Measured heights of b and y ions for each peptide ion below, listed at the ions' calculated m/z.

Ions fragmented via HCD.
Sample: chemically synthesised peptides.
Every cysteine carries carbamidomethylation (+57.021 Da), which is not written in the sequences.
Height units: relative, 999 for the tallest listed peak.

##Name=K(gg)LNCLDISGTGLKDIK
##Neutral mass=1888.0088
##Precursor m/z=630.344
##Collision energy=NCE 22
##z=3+
(147.11,50) "y1",
(260.20,470) "y2",
(356.23,60) "b2",
(387.74,10) "y7++",
(416.25,10) "y8++",
(429.71,30) "b6++",
(459.77,40) "y9++",
(470.27,10) "b3",
(486.25,20) "b7++",
(516.31,70) "y10++",
(529.77,40) "b8++",
(573.82,20) "y11++",
(608.80,20) "b10++",
(673.42,30) "y6",
(710.38,40) "y13++",
(743.39,20) "b5",
(767.40,220) "y14++",
(774.47,20) "y7",
(815.42,999) "b14++",
(823.94,40) "y15++",
(831.49,50) "y8",
(858.41,140) "b6",
(871.96,60) "b15++",
(918.53,90) "y9",
(971.50,30) "b7",
(1031.61,20) "y10",
(1146.64,20) "y11"
$$$$

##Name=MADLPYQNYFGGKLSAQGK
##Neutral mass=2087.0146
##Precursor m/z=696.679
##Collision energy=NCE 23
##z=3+
(203.08,80) "b2",
(318.11,280) "b3",
(431.20,130) "b4",
(635.33,10) "y12++",
(699.36,20) "y13++",
(780.89,40) "y14++",
(829.42,999) "y15++",
(845.48,10) "y9",
(885.96,80) "y16++",
(943.48,210) "y17++",
(978.99,90) "y18++",
(992.55,10) "y10"
$$$$

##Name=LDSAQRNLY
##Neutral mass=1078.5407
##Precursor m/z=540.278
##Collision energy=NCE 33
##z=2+
(182.08,390) "y1",
(229.12,470) "b2",
(295.17,40) "y2",
(316.15,100) "b3",
(393.20,60) "b7++",
(426.22,20) "y7++",
(449.74,30) "b8++",
(565.31,180) "y4",
(671.35,90) "b6",
(693.37,330) "y5",
(764.40,260) "y6",
(785.39,390) "b7",
(851.44,999) "y7",
(898.47,130) "b8",
(966.46,569) "y8"
$$$$

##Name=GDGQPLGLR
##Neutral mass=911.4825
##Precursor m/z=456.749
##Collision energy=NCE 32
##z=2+
(173.06,110) "b2",
(175.12,70) "y1",
(230.08,40) "b3",
(278.18,90) "y5++",
(288.20,10) "y2",
(345.22,110) "y3",
(358.14,20) "b4",
(458.31,60) "y4",
(555.36,999) "y5",
(740.44,40) "y7"
$$$$